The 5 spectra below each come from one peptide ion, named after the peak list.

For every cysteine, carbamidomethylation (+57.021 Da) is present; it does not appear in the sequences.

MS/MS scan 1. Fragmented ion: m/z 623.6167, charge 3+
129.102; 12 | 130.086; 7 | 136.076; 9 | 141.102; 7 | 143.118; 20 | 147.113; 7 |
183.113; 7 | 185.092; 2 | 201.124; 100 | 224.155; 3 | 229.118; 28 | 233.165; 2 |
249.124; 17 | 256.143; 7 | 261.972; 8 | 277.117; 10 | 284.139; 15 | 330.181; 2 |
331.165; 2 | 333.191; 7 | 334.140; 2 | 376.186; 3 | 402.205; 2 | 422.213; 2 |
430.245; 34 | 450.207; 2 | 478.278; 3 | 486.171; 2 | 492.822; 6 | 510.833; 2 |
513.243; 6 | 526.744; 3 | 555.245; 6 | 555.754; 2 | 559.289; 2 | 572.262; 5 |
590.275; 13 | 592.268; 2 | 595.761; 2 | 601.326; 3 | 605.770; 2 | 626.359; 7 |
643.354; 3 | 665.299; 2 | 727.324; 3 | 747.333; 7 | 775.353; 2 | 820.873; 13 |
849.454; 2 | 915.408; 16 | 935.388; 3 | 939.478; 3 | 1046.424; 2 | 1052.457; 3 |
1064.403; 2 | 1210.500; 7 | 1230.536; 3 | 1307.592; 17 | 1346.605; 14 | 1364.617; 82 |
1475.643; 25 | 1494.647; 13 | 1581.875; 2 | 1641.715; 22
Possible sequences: {"DLFEGPTGHSTHCPWK": "99%"}
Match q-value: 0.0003; Protein's organism: Verticillium dahliae
Ions assigned:
129.102; 12 y1-H2O | 130.086; 7 y1-NH3 | 136.076; 9 unknown | 141.102; 7 unknown | 143.118; 20 unknown | 147.113; 7 y1 |
183.113; 7 unknown | 185.092; 2 unknown | 201.124; 100 a2 | 224.155; 3 unknown | 229.118; 28 b2 | 233.165; 2 unknown |
249.124; 17 internal FE-CO | 256.143; 7 internal PW-CO | 261.972; 8 unknown | 277.117; 10 internal FE | 284.139; 15 internal PW | 330.181; 2 unknown |
331.165; 2 unknown | 333.191; 7 y2 | 334.140; 2 internal FEG | 376.186; 3 b3 | 402.205; 2 unknown | 422.213; 2 unknown |
430.245; 34 y3 | 450.207; 2 unknown | 478.278; 3 unknown | 486.171; 2 unknown | 492.822; 6 unknown | 510.833; 2 unknown |
513.243; 6 unknown | 526.744; 3 y8^2 | 555.245; 6 y9^2 | 555.754; 2 unknown | 559.289; 2 unknown | 572.262; 5 y4-H2O |
590.275; 13 y4 | 592.268; 2 unknown | 595.761; 2 unknown | 601.326; 3 unknown | 605.770; 2 y10^2 | 626.359; 7 unknown |
643.354; 3 unknown | 665.299; 2 unknown | 727.324; 3 y5 | 747.333; 7 y13^2 | 775.353; 2 unknown | 820.873; 13 y14^2 |
849.454; 2 unknown | 915.408; 16 y7 | 935.388; 3 unknown | 939.478; 3 unknown | 1046.424; 2 unknown | 1052.457; 3 y8 |
1064.403; 2 unknown | 1210.500; 7 unknown | 1230.536; 3 unknown | 1307.592; 17 y11 | 1346.605; 14 y12-H2O | 1364.617; 82 y12 |
1475.643; 25 y13-H2O | 1494.647; 13 unknown | 1581.875; 2 unknown | 1641.715; 22 unknown

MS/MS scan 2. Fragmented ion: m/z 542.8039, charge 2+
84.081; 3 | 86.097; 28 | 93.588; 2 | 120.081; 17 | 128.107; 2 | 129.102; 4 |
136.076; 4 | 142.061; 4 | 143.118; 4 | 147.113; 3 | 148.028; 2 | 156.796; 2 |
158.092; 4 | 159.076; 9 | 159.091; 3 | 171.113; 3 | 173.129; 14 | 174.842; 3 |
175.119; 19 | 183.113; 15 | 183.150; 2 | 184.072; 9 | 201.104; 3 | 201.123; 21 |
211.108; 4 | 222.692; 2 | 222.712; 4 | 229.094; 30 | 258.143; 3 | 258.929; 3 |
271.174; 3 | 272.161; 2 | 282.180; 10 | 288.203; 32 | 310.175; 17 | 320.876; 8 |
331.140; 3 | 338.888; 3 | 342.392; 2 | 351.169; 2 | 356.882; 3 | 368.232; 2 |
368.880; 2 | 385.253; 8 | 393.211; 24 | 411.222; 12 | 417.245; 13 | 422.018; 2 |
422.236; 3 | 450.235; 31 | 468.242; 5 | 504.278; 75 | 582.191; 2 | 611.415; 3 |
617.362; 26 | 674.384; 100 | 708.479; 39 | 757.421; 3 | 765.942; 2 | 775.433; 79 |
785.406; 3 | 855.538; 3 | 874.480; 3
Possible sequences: {"[Gln->pyro-Glu]-QVVTGLSELR": "99%"}
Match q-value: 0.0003; Protein's organism: Verticillium dahliae
Ions assigned:
84.081; 3 unknown | 86.097; 28 L/I immonium | 93.588; 2 unknown | 120.081; 17 unknown | 128.107; 2 unknown | 129.102; 4 unknown |
136.076; 4 unknown | 142.061; 4 unknown | 143.118; 4 internal GL-CO | 147.113; 3 unknown | 148.028; 2 unknown | 156.796; 2 unknown |
158.092; 4 y1-NH3 | 159.076; 9 internal TG | 159.091; 3 unknown | 171.113; 3 internal GL | 173.129; 14 internal VT-CO | 174.842; 3 unknown |
175.119; 19 y1 | 183.113; 15 a2 | 183.150; 2 unknown | 184.072; 9 unknown | 201.104; 3 unknown | 201.123; 21 internal VT |
211.108; 4 b2 | 222.692; 2 unknown | 222.712; 4 unknown | 229.094; 30 unknown | 258.143; 3 internal VTG | 258.929; 3 unknown |
271.174; 3 y2-NH3 | 272.161; 2 internal TGL | 282.180; 10 a3 | 288.203; 32 y2 | 310.175; 17 b3 | 320.876; 8 unknown |
331.140; 3 unknown | 338.888; 3 unknown | 342.392; 2 unknown | 351.169; 2 unknown | 356.882; 3 unknown | 368.232; 2 unknown |
368.880; 2 unknown | 385.253; 8 unknown | 393.211; 24 b4-H2O | 411.222; 12 b4 | 417.245; 13 y3 | 422.018; 2 unknown |
422.236; 3 unknown | 450.235; 31 b5-H2O | 468.242; 5 b5 | 504.278; 75 y4 | 582.191; 2 unknown | 611.415; 3 unknown |
617.362; 26 y5 | 674.384; 100 y6 | 708.479; 39 unknown | 757.421; 3 y7-H2O | 765.942; 2 unknown | 775.433; 79 y7 |
785.406; 3 unknown | 855.538; 3 unknown | 874.480; 3 unknown

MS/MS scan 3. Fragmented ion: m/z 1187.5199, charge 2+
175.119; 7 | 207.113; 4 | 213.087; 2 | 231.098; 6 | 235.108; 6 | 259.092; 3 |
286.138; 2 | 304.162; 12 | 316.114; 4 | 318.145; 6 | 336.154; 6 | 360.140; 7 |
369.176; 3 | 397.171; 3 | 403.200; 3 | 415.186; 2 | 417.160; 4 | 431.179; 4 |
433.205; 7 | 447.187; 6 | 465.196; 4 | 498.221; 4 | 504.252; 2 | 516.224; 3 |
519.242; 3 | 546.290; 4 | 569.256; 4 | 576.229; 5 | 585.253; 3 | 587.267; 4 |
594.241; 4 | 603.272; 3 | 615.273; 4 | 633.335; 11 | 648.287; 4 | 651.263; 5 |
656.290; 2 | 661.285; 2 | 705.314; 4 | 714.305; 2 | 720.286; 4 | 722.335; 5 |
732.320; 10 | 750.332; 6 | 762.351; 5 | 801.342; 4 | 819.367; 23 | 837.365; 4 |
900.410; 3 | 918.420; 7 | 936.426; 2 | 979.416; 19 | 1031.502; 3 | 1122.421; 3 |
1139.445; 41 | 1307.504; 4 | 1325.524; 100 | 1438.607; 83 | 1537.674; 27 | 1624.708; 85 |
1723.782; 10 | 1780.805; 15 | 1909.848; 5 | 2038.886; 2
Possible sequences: {"YATEEGVSVIWCCGESLEER": "99%"}
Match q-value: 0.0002; Protein's organism: Verticillium dahliae
Ions assigned:
175.119; 7 y1 | 207.113; 4 a2 | 213.087; 2 internal TE-H2O | 231.098; 6 internal TE | 235.108; 6 b2 | 259.092; 3 internal EE |
286.138; 2 internal EGV | 304.162; 12 y2 | 316.114; 4 internal EEG | 318.145; 6 b3-H2O | 336.154; 6 b3 | 360.140; 7 internal TEE |
369.176; 3 unknown | 397.171; 3 unknown | 403.200; 3 unknown | 415.186; 2 internal EEGV | 417.160; 4 internal TEEG | 431.179; 4 internal ATEE |
433.205; 7 y3 | 447.187; 6 b4-H2O | 465.196; 4 b4 | 498.221; 4 unknown | 504.252; 2 unknown | 516.224; 3 unknown |
519.242; 3 unknown | 546.290; 4 y4 | 569.256; 4 unknown | 576.229; 5 b5-H2O | 585.253; 3 unknown | 587.267; 4 unknown |
594.241; 4 b5 | 603.272; 3 unknown | 615.273; 4 unknown | 633.335; 11 unknown | 648.287; 4 unknown | 651.263; 5 b6 |
656.290; 2 unknown | 661.285; 2 unknown | 705.314; 4 unknown | 714.305; 2 unknown | 720.286; 4 unknown | 722.335; 5 a7 |
732.320; 10 b7-H2O | 750.332; 6 b7 | 762.351; 5 unknown | 801.342; 4 unknown | 819.367; 23 unknown | 837.365; 4 b8 |
900.410; 3 unknown | 918.420; 7 b9-H2O | 936.426; 2 b9 | 979.416; 19 y8 | 1031.502; 3 b10-H2O | 1122.421; 3 y9-NH3 |
1139.445; 41 y9 | 1307.504; 4 y10-H2O | 1325.524; 100 y10 | 1438.607; 83 y11 | 1537.674; 27 y12 | 1624.708; 85 y13 |
1723.782; 10 y14 | 1780.805; 15 y15 | 1909.848; 5 y16 | 2038.886; 2 y17

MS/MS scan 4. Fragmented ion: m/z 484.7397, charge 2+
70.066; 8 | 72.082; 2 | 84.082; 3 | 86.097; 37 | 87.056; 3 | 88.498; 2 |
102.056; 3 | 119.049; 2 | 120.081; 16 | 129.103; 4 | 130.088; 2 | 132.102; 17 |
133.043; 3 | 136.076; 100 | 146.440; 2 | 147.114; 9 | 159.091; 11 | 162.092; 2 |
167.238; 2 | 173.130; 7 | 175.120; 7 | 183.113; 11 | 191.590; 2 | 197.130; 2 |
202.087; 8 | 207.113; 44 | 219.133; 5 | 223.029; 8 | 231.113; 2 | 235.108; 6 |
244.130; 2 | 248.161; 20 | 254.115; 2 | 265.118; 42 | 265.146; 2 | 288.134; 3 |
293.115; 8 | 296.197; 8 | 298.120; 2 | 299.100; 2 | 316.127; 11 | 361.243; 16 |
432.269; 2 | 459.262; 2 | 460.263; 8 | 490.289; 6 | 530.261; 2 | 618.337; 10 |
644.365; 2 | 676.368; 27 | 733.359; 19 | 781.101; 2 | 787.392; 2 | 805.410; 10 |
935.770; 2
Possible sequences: {"YEWELTK": "99%"}
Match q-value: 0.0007; Protein's organism: Verticillium dahliae
Ions assigned:
70.066; 8 unknown | 72.082; 2 unknown | 84.082; 3 K-NH3 immonium | 86.097; 37 L/I immonium | 87.056; 3 unknown | 88.498; 2 unknown |
102.056; 3 E immonium | 119.049; 2 unknown | 120.081; 16 unknown | 129.103; 4 y1-H2O | 130.088; 2 y1-NH3 | 132.102; 17 unknown |
133.043; 3 unknown | 136.076; 100 Y immonium | 146.440; 2 unknown | 147.114; 9 y1 | 159.091; 11 W immonium | 162.092; 2 unknown |
167.238; 2 unknown | 173.130; 7 unknown | 175.120; 7 unknown | 183.113; 11 unknown | 191.590; 2 unknown | 197.130; 2 unknown |
202.087; 8 unknown | 207.113; 44 unknown | 219.133; 5 unknown | 223.029; 8 unknown | 231.113; 2 unknown | 235.108; 6 unknown |
244.130; 2 unknown | 248.161; 20 y2 | 254.115; 2 unknown | 265.118; 42 a2 | 265.146; 2 unknown | 288.134; 3 unknown |
293.115; 8 b2 | 296.197; 8 unknown | 298.120; 2 unknown | 299.100; 2 unknown | 316.127; 11 unknown | 361.243; 16 y3 |
432.269; 2 unknown | 459.262; 2 unknown | 460.263; 8 unknown | 490.289; 6 y4 | 530.261; 2 internal WELT | 618.337; 10 unknown |
644.365; 2 unknown | 676.368; 27 y5 | 733.359; 19 unknown | 781.101; 2 unknown | 787.392; 2 y6-H2O | 805.410; 10 y6 |
935.770; 2 unknown

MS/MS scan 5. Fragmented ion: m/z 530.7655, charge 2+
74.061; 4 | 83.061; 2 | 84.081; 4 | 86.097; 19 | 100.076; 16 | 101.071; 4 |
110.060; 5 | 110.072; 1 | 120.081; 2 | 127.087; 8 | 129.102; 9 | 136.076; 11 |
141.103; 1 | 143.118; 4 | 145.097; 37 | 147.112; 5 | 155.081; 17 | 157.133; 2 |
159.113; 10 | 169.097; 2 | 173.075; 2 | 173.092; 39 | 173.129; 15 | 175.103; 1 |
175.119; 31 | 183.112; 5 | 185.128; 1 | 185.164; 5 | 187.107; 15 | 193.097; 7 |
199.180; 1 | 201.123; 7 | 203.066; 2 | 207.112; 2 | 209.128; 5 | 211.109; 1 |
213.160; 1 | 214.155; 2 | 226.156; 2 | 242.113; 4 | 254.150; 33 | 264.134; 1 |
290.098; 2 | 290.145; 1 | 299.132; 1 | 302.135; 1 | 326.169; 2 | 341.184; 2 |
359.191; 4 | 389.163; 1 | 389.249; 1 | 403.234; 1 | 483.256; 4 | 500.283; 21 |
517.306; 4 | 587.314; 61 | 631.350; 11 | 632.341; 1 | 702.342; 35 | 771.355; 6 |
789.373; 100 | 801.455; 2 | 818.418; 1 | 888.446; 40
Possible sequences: {"ALSSLSDDPR": "90%"}
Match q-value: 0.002; Protein's organism: Verticillium dahliae
Ions assigned:
74.061; 4 unknown | 83.061; 2 unknown | 84.081; 4 unknown | 86.097; 19 L/I immonium | 100.076; 16 unknown | 101.071; 4 unknown |
110.060; 5 unknown | 110.072; 1 unknown | 120.081; 2 unknown | 127.087; 8 unknown | 129.102; 9 unknown | 136.076; 11 unknown |
141.103; 1 unknown | 143.118; 4 unknown | 145.097; 37 unknown | 147.112; 5 unknown | 155.081; 17 unknown | 157.133; 2 a2 |
159.113; 10 unknown | 169.097; 2 unknown | 173.075; 2 unknown | 173.092; 39 unknown | 173.129; 15 unknown | 175.103; 1 unknown |
175.119; 31 y1 | 183.112; 5 unknown | 185.128; 1 b2 | 185.164; 5 unknown | 187.107; 15 unknown | 193.097; 7 unknown |
199.180; 1 unknown | 201.123; 7 unknown | 203.066; 2 unknown | 207.112; 2 unknown | 209.128; 5 unknown | 211.109; 1 unknown |
213.160; 1 unknown | 214.155; 2 unknown | 226.156; 2 unknown | 242.113; 4 unknown | 254.150; 33 b3-H2O | 264.134; 1 unknown |
290.098; 2 unknown | 290.145; 1 unknown | 299.132; 1 unknown | 302.135; 1 unknown | 326.169; 2 unknown | 341.184; 2 b4-H2O |
359.191; 4 b4 | 389.163; 1 unknown | 389.249; 1 unknown | 403.234; 1 unknown | 483.256; 4 unknown | 500.283; 21 unknown |
517.306; 4 unknown | 587.314; 61 unknown | 631.350; 11 unknown | 632.341; 1 unknown | 702.342; 35 y6 | 771.355; 6 b8-H2O |
789.373; 100 unknown | 801.455; 2 unknown | 818.418; 1 unknown | 888.446; 40 unknown

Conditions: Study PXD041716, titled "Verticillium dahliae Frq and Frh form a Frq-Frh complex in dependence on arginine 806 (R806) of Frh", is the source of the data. The biological material was derived from Verticillium dahliae JR2. Mycelia grown 2 days in simulated xylem medium in light; GFP-trap pull-down; chloroform-methanol extraction; trypsin digestion with RapiGest; StageTip cleanup; LC-MS/MS on Q Exactive HF (HCD); MaxQuant/Perseus label-free analysis. The protein sample was treated with trypsin for digestion. Measurements were performed with Q Exactive HF as the instrument. Fragment m/z values are singly charged equivalents where a charge could be assigned, and as recorded otherwise.